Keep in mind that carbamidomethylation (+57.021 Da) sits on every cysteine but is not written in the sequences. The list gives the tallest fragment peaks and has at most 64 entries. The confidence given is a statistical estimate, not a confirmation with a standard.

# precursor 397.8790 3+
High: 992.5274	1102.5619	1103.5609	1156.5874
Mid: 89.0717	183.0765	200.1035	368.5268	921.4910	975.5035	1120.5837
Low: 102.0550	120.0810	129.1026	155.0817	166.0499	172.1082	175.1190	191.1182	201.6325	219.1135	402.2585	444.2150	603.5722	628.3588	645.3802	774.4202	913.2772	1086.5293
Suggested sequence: AQAFEKDRAR, probability 99%
Molecular formula: C50H82N18O16
Precursor error: -0.4 ppm
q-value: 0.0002
Measured neutral mass: 1190.615 Da
Order not shown by the fragments: K6-D7, R8-A9
Ions assigned: 102.0550 = Imm-E, 120.0810 = Imm-F, 172.1082 = a2, 175.1190 = y1, 183.0765 = b2-17, 191.1182 = int. AF-28, 200.1035 = b2, 201.6325 = y3(2+), 219.1135 = int. AF, 402.2585 = y3, 628.3588 = y5-17, 645.3802 = y5, 774.4202 = y6, 921.4910 = y7, 975.5035 = y8-17, 992.5274 = y8, 1103.5609 = y9-17, 1120.5837 = y9

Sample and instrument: The sample was obtained from Salmonella enterica subsp. enterica serovar Typhimurium str. 14028S. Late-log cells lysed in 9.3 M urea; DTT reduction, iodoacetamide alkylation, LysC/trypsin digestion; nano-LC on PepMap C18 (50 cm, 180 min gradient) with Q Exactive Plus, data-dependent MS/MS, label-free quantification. Conditions of this sample: strain: 14028s (NCTC 12023); genotype: wild type; material: whole cell lysate; treatment: growth temperature 20 °C; medium: LB medium. Protease for the digest: trypsin.